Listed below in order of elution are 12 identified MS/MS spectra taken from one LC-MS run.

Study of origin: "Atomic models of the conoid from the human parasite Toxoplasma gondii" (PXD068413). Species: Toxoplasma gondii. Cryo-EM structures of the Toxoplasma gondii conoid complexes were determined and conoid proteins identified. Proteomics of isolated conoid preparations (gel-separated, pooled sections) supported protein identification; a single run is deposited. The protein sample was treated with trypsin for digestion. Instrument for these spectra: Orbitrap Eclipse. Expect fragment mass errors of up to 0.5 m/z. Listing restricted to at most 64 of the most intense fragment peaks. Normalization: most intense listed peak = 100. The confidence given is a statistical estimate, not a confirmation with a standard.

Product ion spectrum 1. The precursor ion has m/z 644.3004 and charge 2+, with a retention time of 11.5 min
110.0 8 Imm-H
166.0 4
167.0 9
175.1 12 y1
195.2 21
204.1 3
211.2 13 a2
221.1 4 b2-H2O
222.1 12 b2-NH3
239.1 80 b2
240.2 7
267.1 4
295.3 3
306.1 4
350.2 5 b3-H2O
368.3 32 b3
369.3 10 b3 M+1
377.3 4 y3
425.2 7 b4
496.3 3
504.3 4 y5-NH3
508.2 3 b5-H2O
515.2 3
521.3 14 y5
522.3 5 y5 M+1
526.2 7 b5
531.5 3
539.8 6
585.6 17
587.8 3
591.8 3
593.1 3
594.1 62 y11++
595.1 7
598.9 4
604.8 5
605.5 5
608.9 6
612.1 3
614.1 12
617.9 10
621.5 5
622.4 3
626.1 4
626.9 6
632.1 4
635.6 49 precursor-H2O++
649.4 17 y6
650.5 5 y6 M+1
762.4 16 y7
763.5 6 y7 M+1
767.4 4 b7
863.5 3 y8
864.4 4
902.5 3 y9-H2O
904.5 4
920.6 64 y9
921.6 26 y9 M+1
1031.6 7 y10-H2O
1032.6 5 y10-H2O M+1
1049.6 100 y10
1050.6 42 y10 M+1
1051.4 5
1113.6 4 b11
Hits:
1) THEGTLQGSSDR, almost certain

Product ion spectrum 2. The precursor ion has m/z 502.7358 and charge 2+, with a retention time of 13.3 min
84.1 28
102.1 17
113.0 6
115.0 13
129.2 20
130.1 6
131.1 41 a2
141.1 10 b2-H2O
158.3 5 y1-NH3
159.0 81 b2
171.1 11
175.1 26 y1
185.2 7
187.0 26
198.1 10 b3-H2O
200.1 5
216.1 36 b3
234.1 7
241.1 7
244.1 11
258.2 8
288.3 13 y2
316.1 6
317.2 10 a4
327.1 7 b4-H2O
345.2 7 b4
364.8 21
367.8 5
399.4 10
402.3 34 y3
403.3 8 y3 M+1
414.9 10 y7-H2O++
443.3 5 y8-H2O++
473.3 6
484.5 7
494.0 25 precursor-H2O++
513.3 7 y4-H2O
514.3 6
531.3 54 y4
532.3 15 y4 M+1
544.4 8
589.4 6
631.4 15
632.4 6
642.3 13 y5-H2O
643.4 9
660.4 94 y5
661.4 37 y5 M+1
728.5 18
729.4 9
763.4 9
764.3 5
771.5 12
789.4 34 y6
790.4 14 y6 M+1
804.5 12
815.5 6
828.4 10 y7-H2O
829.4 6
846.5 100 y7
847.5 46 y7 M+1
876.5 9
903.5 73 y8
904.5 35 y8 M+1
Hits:
1) TGGEEENLR, almost certain

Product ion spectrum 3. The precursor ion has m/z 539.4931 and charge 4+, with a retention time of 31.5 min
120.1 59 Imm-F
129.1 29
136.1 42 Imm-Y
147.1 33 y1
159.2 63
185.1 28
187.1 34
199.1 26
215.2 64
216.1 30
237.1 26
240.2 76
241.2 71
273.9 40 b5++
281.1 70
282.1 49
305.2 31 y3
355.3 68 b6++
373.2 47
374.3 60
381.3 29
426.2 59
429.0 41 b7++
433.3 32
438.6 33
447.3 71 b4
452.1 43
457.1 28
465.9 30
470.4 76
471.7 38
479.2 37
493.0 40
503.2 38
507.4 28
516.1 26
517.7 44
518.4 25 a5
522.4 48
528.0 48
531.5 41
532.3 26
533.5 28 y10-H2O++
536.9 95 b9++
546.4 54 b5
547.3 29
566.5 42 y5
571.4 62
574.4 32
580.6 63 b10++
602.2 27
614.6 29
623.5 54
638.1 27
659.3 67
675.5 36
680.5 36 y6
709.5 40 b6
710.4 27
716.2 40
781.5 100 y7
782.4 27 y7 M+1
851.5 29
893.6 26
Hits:
1) HGDHVYFTDSSQTNNFGTK, almost certain

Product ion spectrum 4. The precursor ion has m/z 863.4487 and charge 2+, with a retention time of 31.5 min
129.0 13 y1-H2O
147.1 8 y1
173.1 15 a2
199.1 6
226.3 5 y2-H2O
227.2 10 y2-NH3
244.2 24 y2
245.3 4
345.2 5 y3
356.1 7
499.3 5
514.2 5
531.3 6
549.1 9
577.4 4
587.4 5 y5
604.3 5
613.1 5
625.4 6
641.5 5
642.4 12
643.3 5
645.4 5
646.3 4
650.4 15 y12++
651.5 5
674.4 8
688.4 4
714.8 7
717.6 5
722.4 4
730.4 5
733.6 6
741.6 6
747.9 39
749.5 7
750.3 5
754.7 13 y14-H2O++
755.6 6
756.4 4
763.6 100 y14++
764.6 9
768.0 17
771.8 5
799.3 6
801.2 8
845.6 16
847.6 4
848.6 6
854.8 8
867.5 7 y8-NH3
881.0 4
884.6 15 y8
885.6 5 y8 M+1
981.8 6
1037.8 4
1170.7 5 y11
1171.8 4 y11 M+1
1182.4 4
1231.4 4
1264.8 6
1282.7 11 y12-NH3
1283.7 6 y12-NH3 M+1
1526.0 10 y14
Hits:
1) SIPEEGTKPEAEITPK, almost certain

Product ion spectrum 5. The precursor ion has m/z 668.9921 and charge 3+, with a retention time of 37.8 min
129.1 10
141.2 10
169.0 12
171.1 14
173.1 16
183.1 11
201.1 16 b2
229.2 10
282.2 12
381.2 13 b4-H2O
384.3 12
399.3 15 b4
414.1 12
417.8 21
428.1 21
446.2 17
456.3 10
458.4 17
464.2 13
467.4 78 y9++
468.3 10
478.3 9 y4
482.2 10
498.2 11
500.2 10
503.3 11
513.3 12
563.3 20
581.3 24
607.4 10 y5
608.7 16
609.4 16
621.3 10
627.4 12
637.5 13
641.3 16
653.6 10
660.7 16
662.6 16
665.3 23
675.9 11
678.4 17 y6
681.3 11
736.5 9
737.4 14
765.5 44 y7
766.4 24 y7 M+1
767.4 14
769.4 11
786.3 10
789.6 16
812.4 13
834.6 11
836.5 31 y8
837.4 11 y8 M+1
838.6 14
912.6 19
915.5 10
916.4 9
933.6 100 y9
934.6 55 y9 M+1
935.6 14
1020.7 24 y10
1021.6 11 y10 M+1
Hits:
1) EAPTTVVEGTSPASAETTEK, almost certain

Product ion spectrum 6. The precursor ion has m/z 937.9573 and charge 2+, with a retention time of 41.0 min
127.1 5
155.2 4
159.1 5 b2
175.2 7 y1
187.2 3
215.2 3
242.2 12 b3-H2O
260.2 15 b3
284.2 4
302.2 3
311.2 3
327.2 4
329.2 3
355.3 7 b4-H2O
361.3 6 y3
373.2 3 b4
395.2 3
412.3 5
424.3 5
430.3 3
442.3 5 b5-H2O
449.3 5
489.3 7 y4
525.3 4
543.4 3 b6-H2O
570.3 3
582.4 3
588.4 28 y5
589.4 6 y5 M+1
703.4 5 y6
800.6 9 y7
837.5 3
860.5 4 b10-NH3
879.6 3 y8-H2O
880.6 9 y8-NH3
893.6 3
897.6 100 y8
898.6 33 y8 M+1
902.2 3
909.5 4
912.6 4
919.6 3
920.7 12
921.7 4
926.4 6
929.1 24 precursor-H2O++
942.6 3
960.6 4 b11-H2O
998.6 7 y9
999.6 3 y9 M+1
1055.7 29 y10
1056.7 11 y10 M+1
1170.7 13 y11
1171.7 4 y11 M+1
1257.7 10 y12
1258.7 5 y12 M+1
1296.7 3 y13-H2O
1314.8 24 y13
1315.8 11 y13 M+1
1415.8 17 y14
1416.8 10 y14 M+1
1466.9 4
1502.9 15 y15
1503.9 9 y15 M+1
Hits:
1) TGTLSTGSDGTPPDVQSVR, almost certain

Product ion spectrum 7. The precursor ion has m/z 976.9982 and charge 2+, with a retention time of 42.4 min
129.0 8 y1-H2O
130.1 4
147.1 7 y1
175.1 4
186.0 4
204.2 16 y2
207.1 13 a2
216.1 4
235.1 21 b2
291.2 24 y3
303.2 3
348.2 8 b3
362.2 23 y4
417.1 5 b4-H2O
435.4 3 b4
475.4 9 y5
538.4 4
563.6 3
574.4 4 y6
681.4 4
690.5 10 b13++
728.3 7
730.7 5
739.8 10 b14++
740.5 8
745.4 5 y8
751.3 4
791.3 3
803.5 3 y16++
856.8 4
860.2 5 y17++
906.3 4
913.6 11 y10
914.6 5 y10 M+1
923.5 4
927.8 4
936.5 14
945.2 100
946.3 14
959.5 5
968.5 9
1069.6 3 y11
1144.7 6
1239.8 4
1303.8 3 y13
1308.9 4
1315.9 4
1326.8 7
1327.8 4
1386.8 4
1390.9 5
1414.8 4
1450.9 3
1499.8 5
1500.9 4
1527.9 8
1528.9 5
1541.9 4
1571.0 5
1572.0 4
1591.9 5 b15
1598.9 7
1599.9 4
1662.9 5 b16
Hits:
1) SFLSQSSM(ox)RPAGNVLASGK, almost certain

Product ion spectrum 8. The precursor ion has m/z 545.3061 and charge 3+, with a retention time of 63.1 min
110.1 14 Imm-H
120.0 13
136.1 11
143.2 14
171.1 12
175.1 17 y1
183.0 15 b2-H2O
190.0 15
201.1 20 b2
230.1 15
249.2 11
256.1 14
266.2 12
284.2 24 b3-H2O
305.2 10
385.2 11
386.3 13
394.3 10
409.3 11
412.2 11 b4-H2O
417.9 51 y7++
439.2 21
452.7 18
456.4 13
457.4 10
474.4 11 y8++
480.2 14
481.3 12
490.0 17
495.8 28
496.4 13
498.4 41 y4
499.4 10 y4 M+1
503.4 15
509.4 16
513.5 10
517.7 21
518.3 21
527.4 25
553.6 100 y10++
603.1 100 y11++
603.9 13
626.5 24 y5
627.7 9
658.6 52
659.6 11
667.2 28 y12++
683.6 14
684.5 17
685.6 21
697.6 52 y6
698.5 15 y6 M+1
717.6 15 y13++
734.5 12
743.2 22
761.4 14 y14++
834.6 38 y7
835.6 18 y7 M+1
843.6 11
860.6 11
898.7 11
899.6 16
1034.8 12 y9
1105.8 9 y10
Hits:
1) (ac)-ASTQVASLHAQPLLR, almost certain

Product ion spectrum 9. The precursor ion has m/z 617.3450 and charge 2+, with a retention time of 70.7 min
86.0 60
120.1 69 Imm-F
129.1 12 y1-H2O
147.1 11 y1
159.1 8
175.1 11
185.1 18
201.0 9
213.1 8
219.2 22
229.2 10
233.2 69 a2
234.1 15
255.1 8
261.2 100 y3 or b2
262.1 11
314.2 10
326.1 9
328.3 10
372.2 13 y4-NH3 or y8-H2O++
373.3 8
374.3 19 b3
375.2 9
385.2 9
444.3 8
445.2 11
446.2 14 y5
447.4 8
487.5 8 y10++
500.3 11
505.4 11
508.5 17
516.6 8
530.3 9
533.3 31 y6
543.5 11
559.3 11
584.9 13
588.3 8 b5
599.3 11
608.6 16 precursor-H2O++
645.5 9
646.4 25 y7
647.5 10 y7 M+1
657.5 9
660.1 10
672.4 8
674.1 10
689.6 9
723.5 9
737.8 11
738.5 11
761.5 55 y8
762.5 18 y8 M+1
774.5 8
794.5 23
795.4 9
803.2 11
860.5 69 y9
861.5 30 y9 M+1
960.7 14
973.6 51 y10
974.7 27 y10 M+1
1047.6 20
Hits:
1) LFIVDLSGQGGK, almost certain

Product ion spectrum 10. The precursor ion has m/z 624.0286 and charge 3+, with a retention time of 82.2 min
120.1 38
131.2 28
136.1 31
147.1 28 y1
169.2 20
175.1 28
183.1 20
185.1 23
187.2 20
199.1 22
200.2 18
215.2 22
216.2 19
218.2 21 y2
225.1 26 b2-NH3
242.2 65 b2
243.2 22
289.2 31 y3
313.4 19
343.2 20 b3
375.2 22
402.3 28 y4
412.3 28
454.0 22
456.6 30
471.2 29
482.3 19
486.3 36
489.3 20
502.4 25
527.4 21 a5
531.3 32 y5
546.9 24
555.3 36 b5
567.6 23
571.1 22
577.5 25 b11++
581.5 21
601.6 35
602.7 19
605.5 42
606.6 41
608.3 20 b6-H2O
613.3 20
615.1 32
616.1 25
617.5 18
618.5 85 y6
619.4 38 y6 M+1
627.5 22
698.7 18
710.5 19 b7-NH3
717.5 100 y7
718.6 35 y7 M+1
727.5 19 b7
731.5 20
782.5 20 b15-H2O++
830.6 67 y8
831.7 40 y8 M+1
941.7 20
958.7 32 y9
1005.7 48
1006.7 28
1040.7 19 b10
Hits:
1) LQTLVATNAQLVSELAAK, almost certain

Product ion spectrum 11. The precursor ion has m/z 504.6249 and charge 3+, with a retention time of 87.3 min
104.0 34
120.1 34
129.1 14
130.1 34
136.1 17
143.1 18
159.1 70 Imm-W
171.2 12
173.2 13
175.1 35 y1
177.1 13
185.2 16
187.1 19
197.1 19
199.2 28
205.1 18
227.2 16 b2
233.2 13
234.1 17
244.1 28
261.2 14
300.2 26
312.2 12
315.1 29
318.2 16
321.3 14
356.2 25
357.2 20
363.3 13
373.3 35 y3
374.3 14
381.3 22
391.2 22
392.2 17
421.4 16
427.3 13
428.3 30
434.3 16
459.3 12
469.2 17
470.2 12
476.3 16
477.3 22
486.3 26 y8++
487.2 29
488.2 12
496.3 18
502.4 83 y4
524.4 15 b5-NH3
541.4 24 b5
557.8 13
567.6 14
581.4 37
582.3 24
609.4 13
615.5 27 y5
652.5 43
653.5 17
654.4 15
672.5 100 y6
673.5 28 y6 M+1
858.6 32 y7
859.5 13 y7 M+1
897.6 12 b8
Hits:
1) LINEALWGIEVVR, almost certain

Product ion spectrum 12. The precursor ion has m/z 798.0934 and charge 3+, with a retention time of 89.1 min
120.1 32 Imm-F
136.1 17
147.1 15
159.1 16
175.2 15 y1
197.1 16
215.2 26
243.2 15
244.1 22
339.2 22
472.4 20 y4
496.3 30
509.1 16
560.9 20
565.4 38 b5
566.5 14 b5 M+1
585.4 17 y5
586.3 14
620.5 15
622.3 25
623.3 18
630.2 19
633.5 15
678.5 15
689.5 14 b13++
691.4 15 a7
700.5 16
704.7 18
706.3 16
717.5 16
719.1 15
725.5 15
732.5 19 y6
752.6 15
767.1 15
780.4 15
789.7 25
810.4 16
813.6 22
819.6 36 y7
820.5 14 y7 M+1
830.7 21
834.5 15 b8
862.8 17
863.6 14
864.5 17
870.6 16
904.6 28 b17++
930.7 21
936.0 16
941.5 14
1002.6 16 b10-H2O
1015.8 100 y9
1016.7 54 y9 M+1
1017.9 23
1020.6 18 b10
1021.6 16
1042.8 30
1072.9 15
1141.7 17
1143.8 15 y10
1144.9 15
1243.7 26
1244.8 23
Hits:
1) LSNHLPGDGETQQPVSFLALLR, almost certain